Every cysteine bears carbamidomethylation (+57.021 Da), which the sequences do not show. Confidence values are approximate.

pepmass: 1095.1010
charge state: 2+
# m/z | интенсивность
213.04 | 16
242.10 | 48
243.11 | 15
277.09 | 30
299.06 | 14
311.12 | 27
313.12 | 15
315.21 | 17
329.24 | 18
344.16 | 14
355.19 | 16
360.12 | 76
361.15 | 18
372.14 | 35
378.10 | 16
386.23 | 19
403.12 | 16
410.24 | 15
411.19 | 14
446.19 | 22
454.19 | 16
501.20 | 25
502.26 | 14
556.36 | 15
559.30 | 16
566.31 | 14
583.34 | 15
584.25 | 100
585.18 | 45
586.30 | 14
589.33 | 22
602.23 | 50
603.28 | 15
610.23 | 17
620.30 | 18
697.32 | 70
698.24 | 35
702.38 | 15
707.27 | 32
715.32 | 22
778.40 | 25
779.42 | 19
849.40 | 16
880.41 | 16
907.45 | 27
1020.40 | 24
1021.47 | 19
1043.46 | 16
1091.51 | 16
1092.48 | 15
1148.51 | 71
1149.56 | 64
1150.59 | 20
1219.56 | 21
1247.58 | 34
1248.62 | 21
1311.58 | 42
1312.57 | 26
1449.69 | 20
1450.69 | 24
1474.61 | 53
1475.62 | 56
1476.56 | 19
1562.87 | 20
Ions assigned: y_2 or b_2 at 242.10, b_3-H2O at 311.12, y_5 at 589.33, y_10 at 1219.56, y_12 at 1449.69, y_13 at 1562.87, b_3 at 329.24, b_6-NH3 or y_10^2 at 610.23, y_7 at 849.40, y_3 at 355.19, b_5 at 556.36, y_6 at 702.38, b_4-H2O at 410.24
Rank 1: LQSVQALTEIQEFISFISK[Label:13C(6)15N(2)] (confidence 0.99)
Calculated mass: 2188.1871 Da | Organism: Homo sapiens | Precursor neutral mass: 2188.187 Da | Stretches of unproven order: L1-S3, V4-Q5, T8-E9, I10-E12, S15-F16, I17-K19

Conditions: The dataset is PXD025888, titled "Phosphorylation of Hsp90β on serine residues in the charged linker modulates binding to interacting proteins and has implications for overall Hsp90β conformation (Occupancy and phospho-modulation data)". The sample derives from Homo sapiens. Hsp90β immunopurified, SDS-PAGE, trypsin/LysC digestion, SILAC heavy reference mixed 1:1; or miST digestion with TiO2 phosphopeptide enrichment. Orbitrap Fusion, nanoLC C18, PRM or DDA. Acquisition was done on Orbitrap Fusion. Expect fragment mass errors of up to 0.5 m/z.